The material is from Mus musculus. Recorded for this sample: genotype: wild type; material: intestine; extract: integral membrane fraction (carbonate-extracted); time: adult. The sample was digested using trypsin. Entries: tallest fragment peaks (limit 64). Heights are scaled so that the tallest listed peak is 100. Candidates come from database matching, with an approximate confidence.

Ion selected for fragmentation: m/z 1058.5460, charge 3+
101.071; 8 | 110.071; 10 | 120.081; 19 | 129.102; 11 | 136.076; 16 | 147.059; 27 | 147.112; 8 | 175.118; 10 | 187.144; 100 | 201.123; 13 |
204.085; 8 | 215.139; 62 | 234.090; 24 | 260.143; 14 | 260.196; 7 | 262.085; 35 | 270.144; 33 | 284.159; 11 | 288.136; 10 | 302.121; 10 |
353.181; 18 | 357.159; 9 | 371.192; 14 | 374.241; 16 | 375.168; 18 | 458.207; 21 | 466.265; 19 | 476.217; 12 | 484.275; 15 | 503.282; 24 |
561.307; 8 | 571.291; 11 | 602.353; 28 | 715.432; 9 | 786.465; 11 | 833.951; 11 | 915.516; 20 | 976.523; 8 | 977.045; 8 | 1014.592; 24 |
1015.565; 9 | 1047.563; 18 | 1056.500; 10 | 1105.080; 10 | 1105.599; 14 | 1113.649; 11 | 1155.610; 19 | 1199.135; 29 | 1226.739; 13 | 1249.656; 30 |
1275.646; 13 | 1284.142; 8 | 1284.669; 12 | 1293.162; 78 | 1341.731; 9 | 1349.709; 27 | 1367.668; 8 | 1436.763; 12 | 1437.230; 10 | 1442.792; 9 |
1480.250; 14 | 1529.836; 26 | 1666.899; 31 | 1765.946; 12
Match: TLSC[Propionamide]LSTSTDAASVVHSTDLVVEAIVENLK (moderate)
Observed mass: 3172.616 Da
Peak assignments: H immonium 110.071, y1-H2O 129.102, y1 147.112, a2 187.144, internal LS 201.123, b2 215.139, internal SC[Propionamide]-CO 234.090, internal C[Propionamide]L-CO 260.143, y2 260.196, internal SC[Propionamide] 262.085, b3-H2O 284.159, internal C[Propionamide]L 288.136, internal LSC[Propionamide]-H2O 357.159, y3 374.241, internal LSC[Propionamide] 375.168, b4-H2O 458.207, b4 476.217, y4 503.282, b5-H2O 571.291, y5 602.353, y6 715.432, y7 786.465, y15^2 833.951, y8 915.516, y18^2 976.523, y9 1014.592, y20^2 1047.563, y21^2 1105.080, y10 1113.649, y22^2 1155.610, y23^2 1199.135, y11 1226.739, y24^2 1249.656, y25-H2O^2 1284.142, y25-NH3^2 1284.669, y25^2 1293.162, y26^2 1349.709, y13 1442.792, y28^2 1480.250, y14 1529.836, y15 1666.899, y16 1765.946